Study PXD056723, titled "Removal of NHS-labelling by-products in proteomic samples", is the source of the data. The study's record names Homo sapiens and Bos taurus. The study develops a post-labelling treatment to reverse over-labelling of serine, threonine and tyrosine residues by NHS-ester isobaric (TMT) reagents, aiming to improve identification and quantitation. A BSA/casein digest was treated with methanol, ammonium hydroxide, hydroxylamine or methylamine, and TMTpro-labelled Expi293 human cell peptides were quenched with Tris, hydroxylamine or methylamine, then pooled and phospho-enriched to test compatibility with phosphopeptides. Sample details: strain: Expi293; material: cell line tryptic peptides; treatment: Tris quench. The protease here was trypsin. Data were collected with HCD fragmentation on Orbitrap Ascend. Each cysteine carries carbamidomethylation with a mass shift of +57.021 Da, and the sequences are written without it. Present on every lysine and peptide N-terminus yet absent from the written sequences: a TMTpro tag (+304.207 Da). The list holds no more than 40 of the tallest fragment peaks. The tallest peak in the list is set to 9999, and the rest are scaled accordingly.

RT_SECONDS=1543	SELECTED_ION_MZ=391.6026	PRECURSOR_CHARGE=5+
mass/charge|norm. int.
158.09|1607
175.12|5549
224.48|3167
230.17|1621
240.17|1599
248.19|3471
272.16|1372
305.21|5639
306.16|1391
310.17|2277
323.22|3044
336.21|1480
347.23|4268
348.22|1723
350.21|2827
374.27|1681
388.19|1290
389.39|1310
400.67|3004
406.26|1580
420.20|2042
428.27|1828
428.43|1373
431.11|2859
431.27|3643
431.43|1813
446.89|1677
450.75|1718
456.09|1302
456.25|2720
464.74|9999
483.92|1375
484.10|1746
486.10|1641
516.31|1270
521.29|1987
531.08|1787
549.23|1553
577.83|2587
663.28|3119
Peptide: RTHNDIIHNENMR
Estimated confidence: 99%
Modified residues: only the fixed ones; Formula: C74[13C]7H133N27[15N]2O25S; Explained intensity: 47%; Bonds covered: 9 of 12; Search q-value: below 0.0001; Observed mass: 1952.977 Da; Order not fixed by the main ion series: R1-H3, N4-D5
Annotated peaks: y1-NH3 (158.09); y1 (175.12); intact tag (305.21); y2 (306.16); b5³⁺ (310.17); b3²⁺ (350.21); y6²⁺ (400.67); y3 (420.20); internal NDII (456.25); b5²⁺ (464.74); b6²⁺ (521.29); y4 (549.23); b7²⁺ (577.83); y5 (663.28)